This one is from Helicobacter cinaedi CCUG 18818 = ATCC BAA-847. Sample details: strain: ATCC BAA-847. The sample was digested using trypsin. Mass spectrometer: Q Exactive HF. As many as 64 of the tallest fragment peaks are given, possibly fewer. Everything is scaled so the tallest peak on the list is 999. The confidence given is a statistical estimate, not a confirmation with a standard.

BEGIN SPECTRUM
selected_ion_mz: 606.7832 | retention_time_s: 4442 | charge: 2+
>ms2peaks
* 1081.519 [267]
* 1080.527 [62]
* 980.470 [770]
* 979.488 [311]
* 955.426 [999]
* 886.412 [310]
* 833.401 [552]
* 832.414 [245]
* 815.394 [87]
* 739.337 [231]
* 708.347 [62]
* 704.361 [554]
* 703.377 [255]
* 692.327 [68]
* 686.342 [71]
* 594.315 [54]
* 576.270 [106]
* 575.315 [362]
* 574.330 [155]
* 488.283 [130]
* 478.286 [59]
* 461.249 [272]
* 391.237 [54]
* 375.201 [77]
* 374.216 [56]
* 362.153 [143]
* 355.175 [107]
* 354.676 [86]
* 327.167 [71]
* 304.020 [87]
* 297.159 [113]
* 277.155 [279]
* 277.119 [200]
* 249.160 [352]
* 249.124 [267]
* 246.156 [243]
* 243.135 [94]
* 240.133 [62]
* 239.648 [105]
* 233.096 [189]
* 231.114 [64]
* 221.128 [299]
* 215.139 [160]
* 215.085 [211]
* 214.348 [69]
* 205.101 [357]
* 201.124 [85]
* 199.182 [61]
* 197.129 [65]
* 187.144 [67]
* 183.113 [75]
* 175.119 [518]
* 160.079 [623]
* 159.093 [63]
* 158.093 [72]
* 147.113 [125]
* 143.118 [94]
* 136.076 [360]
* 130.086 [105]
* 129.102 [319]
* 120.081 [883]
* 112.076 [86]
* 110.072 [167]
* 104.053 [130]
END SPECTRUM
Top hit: MTFEESLQ[+0.9840]AR
Certainty: 98%
PTMs: deamidation on Q8
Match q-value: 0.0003
Protein: Nitroreducatase family protein (HCBAA847_0825, A0AAI8MM00)
Protein positions: 1-10
Protein's organism: Helicobacter cinaedi
Neutral mass: 1211.552 Da
Assignments: 175.119 y(1); 246.156 y(2); 375.201 y(3); 488.283 y(4); 575.315 y(5); 704.361 y(6); 833.401 y(7); 980.470 y(8); 1081.519 y(9); 233.096 b(2); 158.093 y(1)-NH3; 686.342 y(6)-H2O; 815.394 y(7)-H2O; 215.085 b(2)-H2O; 362.153 b(3)-H2O; 205.101 a(2); 183.113 int(SL-H2O); 201.124 int(SL); 215.139 int(LQ[+0.9840]-CO); 221.128 int(TF-CO); 231.114 int(TF-H2O); 243.135 int(LQ[+0.9840]); 249.124 int(TF); 277.119 int(FE); 104.053 imm. M; 120.081 imm. F